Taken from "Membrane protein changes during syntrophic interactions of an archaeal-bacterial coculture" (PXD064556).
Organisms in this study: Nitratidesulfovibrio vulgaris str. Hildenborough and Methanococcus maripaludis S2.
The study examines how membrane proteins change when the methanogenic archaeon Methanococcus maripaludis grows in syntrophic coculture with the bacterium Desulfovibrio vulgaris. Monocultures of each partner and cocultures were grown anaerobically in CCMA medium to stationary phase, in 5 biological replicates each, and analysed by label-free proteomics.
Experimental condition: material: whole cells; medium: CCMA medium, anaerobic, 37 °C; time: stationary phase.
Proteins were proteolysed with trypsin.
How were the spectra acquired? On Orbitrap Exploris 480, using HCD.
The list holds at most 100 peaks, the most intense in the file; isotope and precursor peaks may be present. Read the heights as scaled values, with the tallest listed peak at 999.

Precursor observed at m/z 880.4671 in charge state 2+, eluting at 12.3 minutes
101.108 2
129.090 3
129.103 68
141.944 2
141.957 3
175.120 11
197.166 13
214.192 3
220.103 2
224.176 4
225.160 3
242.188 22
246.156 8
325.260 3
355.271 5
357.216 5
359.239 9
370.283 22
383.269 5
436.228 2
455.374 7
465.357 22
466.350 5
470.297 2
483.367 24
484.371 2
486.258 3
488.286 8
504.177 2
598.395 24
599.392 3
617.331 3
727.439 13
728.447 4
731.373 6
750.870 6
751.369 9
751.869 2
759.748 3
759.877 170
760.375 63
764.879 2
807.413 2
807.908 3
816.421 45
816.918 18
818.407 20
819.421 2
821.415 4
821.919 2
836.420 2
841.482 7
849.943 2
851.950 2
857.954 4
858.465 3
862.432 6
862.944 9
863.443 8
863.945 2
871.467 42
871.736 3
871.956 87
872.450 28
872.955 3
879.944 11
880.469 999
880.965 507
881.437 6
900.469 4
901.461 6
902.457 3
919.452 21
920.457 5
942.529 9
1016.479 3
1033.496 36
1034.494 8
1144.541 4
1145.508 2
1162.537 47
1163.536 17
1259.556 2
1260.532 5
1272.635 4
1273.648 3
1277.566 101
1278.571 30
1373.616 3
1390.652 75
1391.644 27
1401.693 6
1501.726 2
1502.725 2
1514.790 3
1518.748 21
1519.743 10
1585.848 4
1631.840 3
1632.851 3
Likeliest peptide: KIKIDENTSNEEIAR
Match confidence: near certain, 99%
Monoisotopic mass: 1758.9112 Da; Share of listed intensity explained: 92%; Cleavages seen: 14 of 14; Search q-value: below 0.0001; Source protein: Conserved hypothetical archaeal protein (MMP0059, Q6M158); Protein positions: 20-34; Organism: Methanococcus maripaludis; Measured neutral mass: 1758.920 Da; Stretches of unproven order: none
Interpreted peaks: 101.11 -> a1 | 175.12 -> y1 | 214.19 -> a2 | 224.18 -> b2-H2O | 225.16 -> b2-NH3 | 242.19 -> b2 | 246.16 -> y2 | 355.27 -> internal-IKI | 357.22 -> internal-KID | 359.24 -> y3 | 370.28 -> b3 | 455.37 -> a4 | 465.36 -> b4-H2O | 470.30 -> internal-IKID | 483.37 -> b4 | 484.37 -> b4 13C | 486.26 -> internal-KIDE | 488.29 -> y4 | 598.40 -> b5 | 617.33 -> y5 | 727.44 -> b6 | 728.45 -> b6 13C | 731.37 -> y6 | 750.87 -> y13-H2O^2 | 751.37 -> y13-NH3^2 | 751.87 -> y13-NH3^2 13C | 759.88 -> y13^2 | 760.38 -> y13^2 13C | 807.41 -> y14-H2O^2 | 807.91 -> y14-NH3^2 | 816.42 -> y14^2 | 816.92 -> y14^2 13C | 818.41 -> y7 | 841.48 -> b7 | 871.47 -> prec-H2O^2 | 871.96 -> prec-NH3^2 | 880.47 -> prec^2 | 880.97 -> prec^2 13C | 919.45 -> y8 | 920.46 -> y8 13C | 942.53 -> b8 | 1016.48 -> y9-NH3 | 1033.50 -> y9 | 1034.49 -> y9 13C | 1145.51 -> y10-NH3 | 1162.54 -> y10 | 1163.54 -> y10 13C | 1259.56 -> y11-H2O | 1260.53 -> y11-NH3 | 1277.57 -> y11 | 1278.57 -> y11 13C | 1373.62 -> y12-NH3 | 1390.65 -> y12 | 1391.64 -> y12 13C | 1401.69 -> b12 | 1501.73 -> y13-NH3 | 1502.73 -> y13-NH3 13C | 1514.79 -> b13 | 1518.75 -> y13 | 1519.74 -> y13 13C | 1631.84 -> y14 | 1632.85 -> y14 13C